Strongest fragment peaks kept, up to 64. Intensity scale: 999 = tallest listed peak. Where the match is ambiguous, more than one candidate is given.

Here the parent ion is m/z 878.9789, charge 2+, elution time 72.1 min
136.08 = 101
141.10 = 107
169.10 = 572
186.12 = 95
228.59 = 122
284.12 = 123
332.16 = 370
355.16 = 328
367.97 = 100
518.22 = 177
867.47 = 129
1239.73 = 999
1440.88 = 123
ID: GEPAYPSENILNVLLK, 0.60
Fragment annotation: 1239.73 y11, 169.10 internal PA, 332.16 internal PAY, 355.16 b4, 518.22 b5, 284.12 b3, 141.10 internal PA-CO, 136.08 immonium Y

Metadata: Source organism: Caulobacter vibrioides. Sample conditions: strain: NA1000 derivative; material: cells; extract: anti-FLAG co-immunoprecipitation after formaldehyde crosslinking. The digesting enzyme was trypsin. Peptides were fragmented with HCD and the spectra were recorded on Q Exactive Plus.